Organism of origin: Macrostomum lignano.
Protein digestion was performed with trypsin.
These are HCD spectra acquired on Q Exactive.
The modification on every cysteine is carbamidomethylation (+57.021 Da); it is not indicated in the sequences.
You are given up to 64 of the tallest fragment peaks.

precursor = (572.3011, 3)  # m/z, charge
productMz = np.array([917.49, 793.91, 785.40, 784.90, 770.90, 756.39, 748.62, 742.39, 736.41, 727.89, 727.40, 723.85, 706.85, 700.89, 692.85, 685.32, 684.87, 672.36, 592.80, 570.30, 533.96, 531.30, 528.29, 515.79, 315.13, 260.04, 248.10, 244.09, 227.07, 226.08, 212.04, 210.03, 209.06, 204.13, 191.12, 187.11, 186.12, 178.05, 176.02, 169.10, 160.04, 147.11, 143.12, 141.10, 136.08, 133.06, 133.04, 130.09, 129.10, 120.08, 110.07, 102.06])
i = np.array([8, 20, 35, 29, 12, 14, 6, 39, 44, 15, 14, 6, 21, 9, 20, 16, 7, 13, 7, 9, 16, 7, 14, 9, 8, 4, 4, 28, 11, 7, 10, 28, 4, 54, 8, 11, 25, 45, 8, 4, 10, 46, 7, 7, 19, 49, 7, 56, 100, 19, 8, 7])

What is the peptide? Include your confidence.
DQAVRDLTERPMVGK
Probability: 0.99

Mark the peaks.
147.11 [y1 +K], 204.13 [y2 +G], 531.30 [y5 +PMV], 917.49 [y8 +TER], 515.79 [y9++ +L], 700.89 [y12++ +VRD], 736.41 [y13++ +A], 533.96 [y14+++ +Q], 244.09 [b2 +DQ], 315.13 [b3 +A], 570.30 [b5 +VR], 685.32 [b6 +D], 592.80 [b10++], 706.85 [b12++ +PM], 756.39 [b13++ +V], 784.90 [b14++ +G], 129.10 [y1-H2O], 130.09 [y1-NH3], 186.12 [y2-H2O], 187.11 [y2-NH3], 727.40 [y13-H2O++], 727.89 [y13-NH3++], 226.08 [b2-H2O], 227.07 [b2-NH3], 102.06 [immonium E], 785.40 [b14++ isotope]